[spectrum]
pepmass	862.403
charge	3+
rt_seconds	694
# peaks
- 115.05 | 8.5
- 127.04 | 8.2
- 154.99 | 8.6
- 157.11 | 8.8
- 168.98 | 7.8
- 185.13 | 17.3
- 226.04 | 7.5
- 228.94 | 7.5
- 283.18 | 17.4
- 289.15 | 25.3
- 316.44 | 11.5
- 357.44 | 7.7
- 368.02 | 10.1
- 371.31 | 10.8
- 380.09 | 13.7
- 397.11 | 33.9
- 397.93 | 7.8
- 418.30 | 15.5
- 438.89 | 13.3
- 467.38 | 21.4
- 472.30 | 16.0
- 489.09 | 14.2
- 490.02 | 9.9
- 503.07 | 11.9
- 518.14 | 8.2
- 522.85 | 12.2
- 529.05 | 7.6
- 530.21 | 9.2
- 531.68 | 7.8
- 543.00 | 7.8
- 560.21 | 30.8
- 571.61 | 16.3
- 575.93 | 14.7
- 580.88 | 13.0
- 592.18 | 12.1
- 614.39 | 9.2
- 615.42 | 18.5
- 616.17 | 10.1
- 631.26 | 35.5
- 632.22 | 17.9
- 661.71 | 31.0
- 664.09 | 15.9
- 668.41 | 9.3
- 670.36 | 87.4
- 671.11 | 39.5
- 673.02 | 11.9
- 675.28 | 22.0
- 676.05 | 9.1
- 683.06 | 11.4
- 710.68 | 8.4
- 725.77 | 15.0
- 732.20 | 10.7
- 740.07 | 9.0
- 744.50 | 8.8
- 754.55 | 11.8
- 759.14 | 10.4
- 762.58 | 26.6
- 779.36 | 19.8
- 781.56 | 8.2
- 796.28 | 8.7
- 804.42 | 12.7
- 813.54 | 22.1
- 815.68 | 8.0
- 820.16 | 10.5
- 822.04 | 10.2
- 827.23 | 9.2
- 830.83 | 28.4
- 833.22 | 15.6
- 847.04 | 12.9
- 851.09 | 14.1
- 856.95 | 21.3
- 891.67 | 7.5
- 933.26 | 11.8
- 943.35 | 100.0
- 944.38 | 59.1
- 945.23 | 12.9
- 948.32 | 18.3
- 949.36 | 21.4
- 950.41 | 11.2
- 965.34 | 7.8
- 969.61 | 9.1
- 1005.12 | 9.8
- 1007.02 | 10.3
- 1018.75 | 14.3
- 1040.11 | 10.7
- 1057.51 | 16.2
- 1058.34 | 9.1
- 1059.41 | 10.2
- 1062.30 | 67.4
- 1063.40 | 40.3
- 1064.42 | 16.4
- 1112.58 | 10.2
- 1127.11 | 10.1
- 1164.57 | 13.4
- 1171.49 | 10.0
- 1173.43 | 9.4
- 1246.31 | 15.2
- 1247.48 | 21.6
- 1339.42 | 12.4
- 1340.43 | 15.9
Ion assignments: y10 = 943.35; y14++ = 670.36; b11 = 1062.30; y10 13C = 944.38; b11 13C = 1063.40; y7 = 631.26; y6 = 560.21; y16++ = 762.58; y3 = 289.15; b7 = 675.28; b10 = 948.32; y7 13C = 632.22; y11 = 1057.51; b9 = 833.22; y4 = 418.30; y5 = 489.09; y14 = 1339.42; b5 = 503.07; b8 = 732.20; y8 = 759.14; b17++ = 822.04; y12 or y25++ = 1171.49; y11 13C = 1058.34; y1-H2O = 157.11; b11++ = 531.68; y6-NH3 = 543.00; y11++ = 529.05; b2-H2O = 226.04
Top candidate: RSASTATGTDNPSPANNPSQAAAEGGR, 0.99
Modified residues: none | Chemical formula: C101H165N37O43 | Share of listed intensity explained: 42% | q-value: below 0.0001 | Organism: Drosophila melanogaster | Measured neutral mass: 2584.187 Da | Residues the ladder does not order: R1-T5, A6-T7, P12-S13, P14-N16, P18-S19, G25-R27

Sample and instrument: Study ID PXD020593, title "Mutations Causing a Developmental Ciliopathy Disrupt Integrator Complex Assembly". Organisms in this study: Drosophila melanogaster and Homo sapiens. Sample conditions: strain: S2. Digestion enzyme: trypsin. Which instrument? Orbitrap Fusion. Fragment tolerance: 0.5 m/z.